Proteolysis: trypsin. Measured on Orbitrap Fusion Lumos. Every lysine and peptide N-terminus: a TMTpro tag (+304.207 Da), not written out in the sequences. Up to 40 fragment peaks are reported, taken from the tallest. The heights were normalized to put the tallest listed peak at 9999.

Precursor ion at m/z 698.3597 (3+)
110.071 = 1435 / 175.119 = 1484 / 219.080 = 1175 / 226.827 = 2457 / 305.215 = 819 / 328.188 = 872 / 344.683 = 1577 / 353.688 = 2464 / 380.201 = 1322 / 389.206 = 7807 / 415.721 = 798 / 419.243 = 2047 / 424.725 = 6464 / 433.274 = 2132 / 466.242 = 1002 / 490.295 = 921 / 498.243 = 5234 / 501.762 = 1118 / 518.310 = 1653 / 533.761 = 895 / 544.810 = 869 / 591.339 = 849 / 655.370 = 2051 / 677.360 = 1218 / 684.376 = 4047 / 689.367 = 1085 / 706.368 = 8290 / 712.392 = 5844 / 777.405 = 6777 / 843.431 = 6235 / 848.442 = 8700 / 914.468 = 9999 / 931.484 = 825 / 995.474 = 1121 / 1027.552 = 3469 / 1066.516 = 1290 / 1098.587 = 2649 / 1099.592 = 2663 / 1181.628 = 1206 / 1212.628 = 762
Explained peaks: 110.071 imm. H, 175.119 y1+, 219.080 int AM(ox), 305.215 tag ion, 328.188 y5++, 419.243 y3+, 433.274 b1+, 490.295 b2+, 518.310 y4+, 591.339 b3+, 655.370 y5+, 706.368 b4+, 712.392 y6+, 777.405 b5+, 843.431 y7+, 848.442 b6+, 914.468 y8+, 931.484 b7-CH4SO+, 995.474 b7+, 1027.552 y9+, 1066.516 b8+, 1098.587 y10+, 1099.592 y10+ M+1, 1181.628 y11-CH4SO+
Assignment: QGTDAAM(ox)ALAMGHVMLR [0.99]
Monoisotopic mass: 2092.0552 Da
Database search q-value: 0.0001
Neutral mass: 2092.057 Da